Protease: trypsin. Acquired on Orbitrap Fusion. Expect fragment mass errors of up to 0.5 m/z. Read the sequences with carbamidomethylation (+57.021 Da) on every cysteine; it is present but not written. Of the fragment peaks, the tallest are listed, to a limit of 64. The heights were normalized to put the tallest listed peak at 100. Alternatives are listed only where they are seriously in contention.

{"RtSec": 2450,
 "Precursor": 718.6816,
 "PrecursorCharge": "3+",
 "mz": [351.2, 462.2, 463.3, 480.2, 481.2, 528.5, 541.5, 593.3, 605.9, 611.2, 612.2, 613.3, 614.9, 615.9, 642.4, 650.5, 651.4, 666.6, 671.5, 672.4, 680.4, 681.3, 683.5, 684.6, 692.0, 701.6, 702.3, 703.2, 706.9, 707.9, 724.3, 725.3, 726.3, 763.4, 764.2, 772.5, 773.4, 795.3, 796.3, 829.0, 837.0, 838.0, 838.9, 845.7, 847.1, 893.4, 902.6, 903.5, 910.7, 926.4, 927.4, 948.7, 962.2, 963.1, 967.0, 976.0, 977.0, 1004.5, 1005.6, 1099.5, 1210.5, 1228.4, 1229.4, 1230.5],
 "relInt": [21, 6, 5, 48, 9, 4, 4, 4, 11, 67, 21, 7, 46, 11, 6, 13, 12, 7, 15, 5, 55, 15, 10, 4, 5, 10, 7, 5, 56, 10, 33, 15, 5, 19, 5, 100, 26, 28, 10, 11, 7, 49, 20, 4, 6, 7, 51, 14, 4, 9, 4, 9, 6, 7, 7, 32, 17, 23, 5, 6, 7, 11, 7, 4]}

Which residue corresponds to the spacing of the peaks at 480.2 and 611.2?
The spacing of 131.0 matches methionine (M), whose residue mass is 131.0.

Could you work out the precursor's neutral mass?
With 1.00728 as the proton mass, (m/z − 1.00728) × 3 = 2153.023 Da.

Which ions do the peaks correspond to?
m/z 351.2: y3+
m/z 462.2: y4-H2O+
m/z 480.2: y4+
m/z 481.2: y4+ iso1
m/z 528.5: y9++
m/z 593.3: y5-H2O+
m/z 605.9: b11-H2O++
m/z 611.2: y5+
m/z 612.2: y5+ iso1
m/z 614.9: b11++
m/z 671.5: b12-H2O++
m/z 680.4: b12++
m/z 706.9: b13-H2O++
m/z 724.3: y6+
m/z 725.3: y6+ iso1
m/z 763.4: b14-H2O++
m/z 772.5: b14++
m/z 795.3: y7+
m/z 796.3: y7+ iso1
m/z 829.0: b15-H2O++
m/z 838.0: b15++
m/z 893.4: b16-H2O++
m/z 902.6: b16++
m/z 926.4: y8+
m/z 927.4: y8+ iso1
m/z 967.0: b17-H2O++
m/z 976.0: b17++
m/z 1004.5: b18++
m/z 1099.5: b10+
m/z 1210.5: b11-H2O+
m/z 1228.4: b11+
m/z 1229.4: b11+ iso1

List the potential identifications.
ETYALAHELAEMALMEFGK [0.99]

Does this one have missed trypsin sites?
No site was missed.